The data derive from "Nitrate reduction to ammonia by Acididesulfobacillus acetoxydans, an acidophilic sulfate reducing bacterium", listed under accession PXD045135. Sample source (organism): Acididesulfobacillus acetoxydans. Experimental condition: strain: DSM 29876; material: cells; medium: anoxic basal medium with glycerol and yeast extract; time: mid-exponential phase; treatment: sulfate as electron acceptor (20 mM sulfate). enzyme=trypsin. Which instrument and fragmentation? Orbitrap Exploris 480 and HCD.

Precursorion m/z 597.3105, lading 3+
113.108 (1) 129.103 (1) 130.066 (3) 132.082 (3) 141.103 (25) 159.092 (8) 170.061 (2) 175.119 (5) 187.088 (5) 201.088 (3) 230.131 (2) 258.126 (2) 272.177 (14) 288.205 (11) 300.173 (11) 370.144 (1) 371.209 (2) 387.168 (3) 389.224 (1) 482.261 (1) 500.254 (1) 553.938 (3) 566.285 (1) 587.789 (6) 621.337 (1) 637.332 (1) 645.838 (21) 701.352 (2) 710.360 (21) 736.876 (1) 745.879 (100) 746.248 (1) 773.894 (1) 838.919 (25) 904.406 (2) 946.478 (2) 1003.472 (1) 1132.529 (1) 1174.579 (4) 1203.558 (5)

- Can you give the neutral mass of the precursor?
  1788.910 Da, the result of (m/z minus 1.00728) times 3.

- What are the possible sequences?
  IWAEVPMGERFGELR, probability 99%

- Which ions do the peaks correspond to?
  {"159.092": "Imm-W", "175.119": "y1", "201.088": "internal AE", "230.131": "internal WA-CO", "258.126": "internal WA", "272.177": "a2", "288.205": "y2", "300.173": "b2", "371.209": "b3", "387.168": "internal WAE", "389.224": "y6²⁺", "482.261": "y8²⁺", "500.254": "b4", "587.789": "y10-NH3²⁺", "621.337": "y5", "637.332": "y11-NH3²⁺", "645.838": "y11²⁺", "701.352": "y12-H2O²⁺", "710.360": "y12²⁺", "736.876": "y13-H2O²⁺", "745.879": "y13²⁺", "838.919": "y14²⁺", "946.478": "y8-NH3", "1174.579": "y10-NH3"}

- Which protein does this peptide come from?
  4Fe-4S ferredoxin-type, iron-sulphur binding domain protein (DEACI_0458, A0A8S0W6G6), residues 324 to 338.